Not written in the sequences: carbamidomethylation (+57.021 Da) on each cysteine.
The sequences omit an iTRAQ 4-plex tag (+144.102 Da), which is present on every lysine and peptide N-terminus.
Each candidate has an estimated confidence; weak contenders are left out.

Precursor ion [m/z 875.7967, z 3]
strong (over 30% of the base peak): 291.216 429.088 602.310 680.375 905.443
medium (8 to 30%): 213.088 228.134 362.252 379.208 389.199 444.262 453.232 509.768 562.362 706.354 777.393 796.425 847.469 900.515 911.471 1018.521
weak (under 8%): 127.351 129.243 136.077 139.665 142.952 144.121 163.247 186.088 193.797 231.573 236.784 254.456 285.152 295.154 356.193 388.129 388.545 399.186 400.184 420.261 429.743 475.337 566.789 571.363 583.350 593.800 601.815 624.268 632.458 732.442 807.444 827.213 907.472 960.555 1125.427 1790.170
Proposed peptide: YAPTEAQLNAVDALIDSM(+15.99)SLAK, almost certain, 99%
PTMs: oxidation on M18
Calculated mass: 2624.3611 Da
Bonds covered: 11 of 21
Neutral mass: 2624.368 Da
Order not fixed by the main ion series: Y1-A2, P3-E5, N9-I15, S17-M18
Peak identities: {"b7": 905.443, "y1": 291.216, "b5": 706.354, "y2": 362.252, "b6": 777.393, "y7": 911.471, "y4": 562.362, "b2": 379.208, "y6": 796.425, "y7-CH4SO": 847.469, "b8": 1018.521, "Y immonium": 136.077, "y6-CH4SO": 732.442, "y8-CH4SO": 960.555, "y3": 475.337, "internal APTE": 399.186, "internal QLN": 356.193, "internal NAVD": 400.184, "internal NAV": 285.152}

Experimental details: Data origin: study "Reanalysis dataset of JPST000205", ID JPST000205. The sample derives from Homo sapiens. The sample: strain: HCT116; material: cells; health: colorectal cancer; itraq mix: metastatic clone (116, 117) vs non-metastatic parent clone (114, 115). The peptides result from digestion with trypsin. The instrument in this experiment was LTQ Orbitrap Velos.